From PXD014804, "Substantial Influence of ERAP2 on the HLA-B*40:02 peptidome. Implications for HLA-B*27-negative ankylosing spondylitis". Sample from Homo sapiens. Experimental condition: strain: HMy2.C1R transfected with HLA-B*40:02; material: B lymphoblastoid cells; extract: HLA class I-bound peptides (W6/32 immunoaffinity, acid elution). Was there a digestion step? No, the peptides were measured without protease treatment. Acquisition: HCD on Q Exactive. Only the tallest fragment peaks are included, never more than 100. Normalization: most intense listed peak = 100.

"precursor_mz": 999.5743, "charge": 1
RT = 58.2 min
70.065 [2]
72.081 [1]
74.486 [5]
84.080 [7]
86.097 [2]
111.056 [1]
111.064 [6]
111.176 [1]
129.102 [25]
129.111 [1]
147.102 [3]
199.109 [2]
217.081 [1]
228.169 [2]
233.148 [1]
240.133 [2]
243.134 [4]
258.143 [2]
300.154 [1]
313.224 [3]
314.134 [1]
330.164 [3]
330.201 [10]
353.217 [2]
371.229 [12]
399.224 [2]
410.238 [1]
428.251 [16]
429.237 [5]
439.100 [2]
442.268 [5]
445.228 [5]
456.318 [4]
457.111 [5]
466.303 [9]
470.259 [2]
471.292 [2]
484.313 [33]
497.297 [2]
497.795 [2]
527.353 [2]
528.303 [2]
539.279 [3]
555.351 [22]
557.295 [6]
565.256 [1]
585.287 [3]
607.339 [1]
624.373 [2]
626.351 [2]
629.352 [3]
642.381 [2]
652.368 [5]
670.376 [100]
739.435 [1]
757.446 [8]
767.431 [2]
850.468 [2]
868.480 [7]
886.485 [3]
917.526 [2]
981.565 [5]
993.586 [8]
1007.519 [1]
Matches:
1. LEKIADPTL (0.99)
Elemental formula: C45H78N10O15; Theoretical neutral mass: 998.5648 Da; Mass error: +2.2 ppm; Intensity explained: 73%; Bonds covered: 8 of 8; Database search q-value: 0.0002; Observed mass: 998.567 Da
Peak assignments: b6 = 670.38, b4 = 484.31, b5 = 555.35, int. KIAD = 428.25, b3 = 371.23, y3 = 330.20, b4-H2O = 466.30, y7 = 757.45, b8 = 868.48, Imm-K-NH3 = 84.08, y4 = 445.23, b6-H2O = 652.37, parent-H2O = 981.57, int. EKIA = 442.27, a4 = 456.32, b2 = 243.13, y6 = 629.35, y8 = 886.49, int. KIA = 313.22, int. PT = 199.11, Imm-L/I = 86.10, Imm-P = 70.07, a5 = 527.35, b7 = 767.43, int. EK = 258.14, a6 = 642.38, b8-H2O = 850.47, int. EK-H2O = 240.13, y7-H2O = 739.44, y2 = 233.15, int. IAD = 300.15, int. DPT = 314.13